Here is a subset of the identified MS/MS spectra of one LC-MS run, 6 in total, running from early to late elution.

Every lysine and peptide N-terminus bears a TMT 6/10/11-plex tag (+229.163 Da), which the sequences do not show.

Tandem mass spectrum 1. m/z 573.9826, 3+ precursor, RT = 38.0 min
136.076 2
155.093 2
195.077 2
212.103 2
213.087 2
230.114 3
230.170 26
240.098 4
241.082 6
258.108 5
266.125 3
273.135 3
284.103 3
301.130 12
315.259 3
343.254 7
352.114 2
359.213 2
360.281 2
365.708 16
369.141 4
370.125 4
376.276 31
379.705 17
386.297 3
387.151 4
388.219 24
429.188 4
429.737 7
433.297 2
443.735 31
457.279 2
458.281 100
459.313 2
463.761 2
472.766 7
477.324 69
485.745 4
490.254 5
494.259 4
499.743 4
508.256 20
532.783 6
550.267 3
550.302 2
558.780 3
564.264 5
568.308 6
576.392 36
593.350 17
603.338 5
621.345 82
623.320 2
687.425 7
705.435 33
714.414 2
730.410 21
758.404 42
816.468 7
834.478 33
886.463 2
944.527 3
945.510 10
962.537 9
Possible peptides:
- LDYHQEEVTK (confidence 0.99)
Modified residues: only the fixed ones
Explained intensity: 86%
Protein: SD01637p (Paip1, Q7K581)
Assignments: {"Y immonium": 136.08, "internal QE-CO": 230.11, "tag ion": 230.17, "internal QE-H2O": 240.10, "internal QE": 258.11, "internal HQ": 266.13, "internal YH-CO": 273.14, "internal YH": 301.13, "a_1": 315.26, "b_1": 343.25, "internal QEE-H2O": 369.14, "y_1": 376.28, "b_4++": 379.71, "internal QEE": 387.15, "internal YHQ": 429.19, "b_5++": 443.74, "b_2": 458.28, "y_2-H2O": 459.31, "y_6-H2O++": 472.77, "y_2": 477.32, "b_6-NH3++": 499.74, "b_6++": 508.26, "y_7++": 550.30, "b_7-NH3++": 564.26, "parent-NH3+++": 568.31, "y_3": 576.39, "a_3": 593.35, "b_3-H2O": 603.34, "b_3": 621.35, "y_8-NH3++": 623.32, "y_4-H2O": 687.43, "y_4": 705.44, "a_4": 730.41, "b_4": 758.40, "y_5-H2O": 816.47, "y_5": 834.48, "b_5": 886.46, "y_6-H2O": 944.53, "y_6-NH3": 945.51, "y_6": 962.54}

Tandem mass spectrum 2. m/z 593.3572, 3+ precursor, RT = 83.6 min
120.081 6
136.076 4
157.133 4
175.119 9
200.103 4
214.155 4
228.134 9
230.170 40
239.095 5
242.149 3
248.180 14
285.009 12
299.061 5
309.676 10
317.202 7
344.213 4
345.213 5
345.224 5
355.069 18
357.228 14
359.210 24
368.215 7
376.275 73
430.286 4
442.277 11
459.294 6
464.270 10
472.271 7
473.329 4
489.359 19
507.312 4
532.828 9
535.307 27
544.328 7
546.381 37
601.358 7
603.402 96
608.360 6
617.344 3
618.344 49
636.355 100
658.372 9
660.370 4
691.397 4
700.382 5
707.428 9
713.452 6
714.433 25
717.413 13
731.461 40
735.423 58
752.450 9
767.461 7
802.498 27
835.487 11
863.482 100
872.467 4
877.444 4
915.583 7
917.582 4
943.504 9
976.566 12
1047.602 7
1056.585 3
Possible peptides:
- SFATVQLAQGGLK (confidence 0.99)
Modified residues: only the fixed ones
Explained intensity: 75%
Protein: Autophagy-related 18b, isoform A (Atg18b, Q9VIE1)
Assignments: {"F immonium": 120.08, "internal AQ": 200.10, "internal QL-CO": 214.16, "internal VQ": 228.13, "tag ion": 230.17, "internal QL": 242.15, "b_1": 317.20, "y_1": 376.28, "b_2": 464.27, "y_2": 489.36, "a_3": 507.31, "b_3": 535.31, "y_3": 546.38, "y_4": 603.40, "a_4": 608.36, "b_4-H2O": 618.34, "b_4": 636.36, "a_5": 707.43, "y_5-NH3": 714.43, "b_5-H2O": 717.41, "y_5": 731.46, "b_5": 735.42, "y_6": 802.50, "a_6": 835.49, "b_6": 863.48, "y_7": 915.58, "b_7": 976.57, "b_8": 1047.60}
Likely interfering peptide: SINNLETDLSDGLR, charge 3, m/z 592.65; its peaks: y_1 175.12, y_3 345.22, b_2 430.29, b_3 544.33, b_4 658.37, y_6 660.37

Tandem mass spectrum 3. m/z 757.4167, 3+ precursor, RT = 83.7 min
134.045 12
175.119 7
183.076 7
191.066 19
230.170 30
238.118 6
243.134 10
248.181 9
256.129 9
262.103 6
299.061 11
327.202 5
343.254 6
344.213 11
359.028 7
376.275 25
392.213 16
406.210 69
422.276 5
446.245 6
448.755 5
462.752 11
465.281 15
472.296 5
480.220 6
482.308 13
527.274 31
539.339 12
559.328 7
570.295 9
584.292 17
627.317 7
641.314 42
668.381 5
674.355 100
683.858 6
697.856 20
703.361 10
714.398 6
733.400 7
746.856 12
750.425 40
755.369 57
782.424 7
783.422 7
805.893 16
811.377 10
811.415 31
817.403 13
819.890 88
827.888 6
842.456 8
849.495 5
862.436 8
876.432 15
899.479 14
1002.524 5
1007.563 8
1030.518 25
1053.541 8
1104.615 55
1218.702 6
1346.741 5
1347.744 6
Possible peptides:
- ESIDHIEIPSAVPGNPPLR (confidence 0.99)
Modified residues: only the fixed ones
Explained intensity: 45%
Protein: Isoleucine--tRNA ligase, cytoplasmic (IleRS, Q8MSW0)
Assignments: {"y_1": 175.12, "tag ion": 230.17, "internal PSA-H2O": 238.12, "internal PSA": 256.13, "b_5++": 406.21, "b_2": 446.25, "b_6++": 462.75, "y_4-NH3": 465.28, "y_4": 482.31, "b_7++": 527.27, "b_3": 559.33, "b_4": 674.36, "y_7-NH3": 733.40, "y_7": 750.43, "a_5": 783.42, "b_5": 811.42, "y_8": 849.50, "y_10": 1007.56, "b_7": 1053.54, "y_11": 1104.62, "y_13": 1346.74, "y_13 isotope": 1347.74}

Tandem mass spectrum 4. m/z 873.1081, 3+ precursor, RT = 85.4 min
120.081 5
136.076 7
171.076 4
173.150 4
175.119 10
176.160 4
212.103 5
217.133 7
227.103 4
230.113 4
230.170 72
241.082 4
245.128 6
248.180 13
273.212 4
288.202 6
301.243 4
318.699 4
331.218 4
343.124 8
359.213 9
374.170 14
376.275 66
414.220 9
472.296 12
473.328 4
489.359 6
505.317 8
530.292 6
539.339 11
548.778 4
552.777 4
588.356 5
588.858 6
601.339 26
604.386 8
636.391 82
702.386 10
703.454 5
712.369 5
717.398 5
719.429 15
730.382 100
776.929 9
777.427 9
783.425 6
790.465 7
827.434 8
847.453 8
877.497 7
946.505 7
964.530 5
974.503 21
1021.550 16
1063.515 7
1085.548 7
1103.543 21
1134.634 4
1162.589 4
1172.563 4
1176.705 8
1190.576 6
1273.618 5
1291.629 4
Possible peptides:
- ELEEPFESTQIGSSAM[Oxidation]PYK (confidence 0.99)
Modified residues: oxidation on M16
Explained intensity: 78%
Protein: Adenylosuccinate lyase (Adsl, Q95SP9)
Assignments: {"F immonium": 120.08, "Y immonium": 136.08, "internal TQ-H2O": 212.10, "internal PF-CO": 217.13, "internal EP": 227.10, "internal TQ": 230.11, "tag ion": 230.17, "internal PF": 245.13, "y_3++": 318.70, "a_1": 331.22, "b_1": 359.21, "internal EPF": 374.17, "y_1": 376.28, "b_2": 472.30, "y_2": 539.34, "b_3": 601.34, "y_3": 636.39, "a_4": 702.39, "b_4-H2O": 712.37, "y_4-CH4SO": 719.43, "b_4": 730.38, "y_4": 783.43, "y_5-CH4SO": 790.47, "b_5": 827.43, "y_6-CH4SO": 877.50, "a_6": 946.51, "y_7-CH4SO": 964.53, "b_6": 974.50, "y_8-CH4SO": 1021.55, "y_8": 1085.55, "b_7": 1103.54, "y_9-CH4SO": 1134.63, "a_8": 1162.59, "b_8-H2O": 1172.56, "b_8": 1190.58, "b_9-H2O": 1273.62, "b_9": 1291.63}

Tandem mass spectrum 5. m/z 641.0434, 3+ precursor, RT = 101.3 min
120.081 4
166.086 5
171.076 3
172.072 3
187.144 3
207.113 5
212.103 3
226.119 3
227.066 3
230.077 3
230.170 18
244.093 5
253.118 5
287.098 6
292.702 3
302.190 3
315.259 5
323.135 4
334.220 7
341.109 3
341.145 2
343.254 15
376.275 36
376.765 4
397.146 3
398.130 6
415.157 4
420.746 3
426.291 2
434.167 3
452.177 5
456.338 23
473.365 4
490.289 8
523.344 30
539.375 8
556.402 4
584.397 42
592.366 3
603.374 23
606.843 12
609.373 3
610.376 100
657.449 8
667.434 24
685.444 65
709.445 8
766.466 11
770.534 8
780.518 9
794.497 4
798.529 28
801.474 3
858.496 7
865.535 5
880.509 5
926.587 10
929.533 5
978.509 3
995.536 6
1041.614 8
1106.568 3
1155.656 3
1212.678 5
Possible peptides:
- LLQTIQDNGVSFK (confidence 0.99)
Modified residues: only the fixed ones
Explained intensity: 76%
Protein: Large ribosomal subunit protein uL18m (mRpL18, Q9XY36)
Assignments: {"F immonium": 120.08, "internal NG": 172.07, "internal DN": 230.08, "tag ion": 230.17, "internal QD": 244.09, "internal DNG": 287.10, "a_1": 315.26, "b_1": 343.25, "y_1": 376.28, "internal QDNG": 415.16, "b_2": 456.34, "y_2": 523.34, "a_3": 556.40, "b_3": 584.40, "y_3-H2O": 592.37, "y_3": 610.38, "a_4": 657.45, "b_4-H2O": 667.43, "b_4": 685.44, "y_4": 709.45, "y_5": 766.47, "a_5": 770.53, "b_5-H2O": 780.52, "b_5": 798.53, "y_6": 880.51, "b_6": 926.59, "y_7-NH3": 978.51, "y_7": 995.54, "b_7": 1041.61, "y_8-NH3": 1106.57, "b_8": 1155.66, "b_9": 1212.68}

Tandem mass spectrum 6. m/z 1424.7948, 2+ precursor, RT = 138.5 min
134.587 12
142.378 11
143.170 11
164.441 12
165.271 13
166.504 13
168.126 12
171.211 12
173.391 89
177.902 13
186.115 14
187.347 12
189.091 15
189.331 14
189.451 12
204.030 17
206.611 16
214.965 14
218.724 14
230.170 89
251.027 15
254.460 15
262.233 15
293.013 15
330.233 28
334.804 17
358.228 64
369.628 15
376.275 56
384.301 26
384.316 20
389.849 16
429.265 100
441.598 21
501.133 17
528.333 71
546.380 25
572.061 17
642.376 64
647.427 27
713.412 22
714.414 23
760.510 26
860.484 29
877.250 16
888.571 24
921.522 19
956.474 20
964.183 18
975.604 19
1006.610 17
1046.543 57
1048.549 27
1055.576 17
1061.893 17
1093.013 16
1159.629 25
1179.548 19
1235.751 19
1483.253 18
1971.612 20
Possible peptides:
- QAVNAFADLTHSEFLSQLTGLK (confidence 0.90)
Modified residues: only the fixed ones
Explained intensity: 49%
Protein: RH39096p (CtsK2, A1ZAU4)
Assignments: {"tag ion": 230.17, "a_1": 330.23, "b_1": 358.23, "y_1": 376.28, "b_2": 429.27, "b_3": 528.33, "y_3": 546.38, "b_4": 642.38, "y_4": 647.43, "b_5": 713.41, "y_5": 760.51, "b_6": 860.48, "y_6": 888.57, "y_7": 975.60, "b_8": 1046.54, "b_9": 1159.63, "y_9": 1235.75}

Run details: The sample material stems from Drosophila melanogaster. The protease used was trypsin. The mass spectrometer used was Orbitrap Fusion, with HCD as the fragmentation method.